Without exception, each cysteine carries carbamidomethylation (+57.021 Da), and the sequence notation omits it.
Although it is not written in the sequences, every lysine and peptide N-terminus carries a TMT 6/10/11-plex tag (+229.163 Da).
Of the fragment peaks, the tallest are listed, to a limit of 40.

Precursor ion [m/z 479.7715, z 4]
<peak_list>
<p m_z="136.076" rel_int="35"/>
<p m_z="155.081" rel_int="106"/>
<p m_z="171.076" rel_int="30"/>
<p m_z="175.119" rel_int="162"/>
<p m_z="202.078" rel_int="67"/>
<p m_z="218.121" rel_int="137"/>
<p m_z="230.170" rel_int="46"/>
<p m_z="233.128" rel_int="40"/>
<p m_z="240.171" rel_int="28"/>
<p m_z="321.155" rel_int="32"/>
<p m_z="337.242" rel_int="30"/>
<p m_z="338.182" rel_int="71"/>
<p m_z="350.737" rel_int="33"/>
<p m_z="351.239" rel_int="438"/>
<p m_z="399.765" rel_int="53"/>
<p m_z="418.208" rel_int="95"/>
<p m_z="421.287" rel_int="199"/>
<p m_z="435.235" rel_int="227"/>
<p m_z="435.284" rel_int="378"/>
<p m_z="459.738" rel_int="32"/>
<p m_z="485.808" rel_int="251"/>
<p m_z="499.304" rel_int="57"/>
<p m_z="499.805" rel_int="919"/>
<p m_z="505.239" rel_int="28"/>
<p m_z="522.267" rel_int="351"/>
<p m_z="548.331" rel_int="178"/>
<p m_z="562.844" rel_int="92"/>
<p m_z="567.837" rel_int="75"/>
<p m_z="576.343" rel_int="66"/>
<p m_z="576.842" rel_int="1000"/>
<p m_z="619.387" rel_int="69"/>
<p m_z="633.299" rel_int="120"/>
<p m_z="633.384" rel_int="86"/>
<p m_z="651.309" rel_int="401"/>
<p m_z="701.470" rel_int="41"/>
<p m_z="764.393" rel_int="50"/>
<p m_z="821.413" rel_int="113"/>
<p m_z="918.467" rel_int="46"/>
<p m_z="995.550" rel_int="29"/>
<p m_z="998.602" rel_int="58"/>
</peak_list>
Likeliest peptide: KNPAEPGIESPYR (confidence 99%)
Mods: only the fixed ones | Elemental formula: C80[13C]8H140N20[15N]2O25 | Monoisotopic mass: 1915.0569 Da | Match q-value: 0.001 | Protein match: Glutamine--tRNA ligase (EU348_03950, A0A411DJ36)
Ions assigned: 136.076 (imm. Y) | 155.081 (internal PG) | 175.119 (y1) | 218.121 (y3 2+) | 230.170 (intact tag) | 321.155 (y2-NH3) | 338.182 (y2) | 351.239 (b2 2+) | 399.765 (b3 2+) | 418.208 (y3-NH3) | 435.235 (y3) | 435.284 (b4 2+) | 459.738 (y8 2+) | 499.805 (b5 2+) | 505.239 (y4-NH3) | 522.267 (y4) | 548.331 (b6 2+) | 567.837 (b7-H2O 2+) | 576.842 (b7 2+) | 633.299 (y5-H2O) | 633.384 (b8 2+) | 651.309 (y5) | 701.470 (b2) | 764.393 (y6) | 821.413 (y7) | 918.467 (y8) | 998.602 (b5)

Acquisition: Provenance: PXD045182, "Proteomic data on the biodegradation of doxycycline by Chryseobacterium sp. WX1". Origin (species): Chryseobacterium sp. P567. Cells lysed in 8 M urea/1% SDS with sonication, BCA quantified, reduced, alkylated, digested; peptides TMT-labelled, pooled, fractionated by high-pH C18 UPLC; fractions analysed on Orbitrap Exploris 480. The sample: strain: WX1; material: cells; time: 24 h; medium: doxycycline degradation medium. The enzyme used for digestion was trypsin. Note that the data were acquired on Orbitrap Exploris 480 with HCD fragmentation.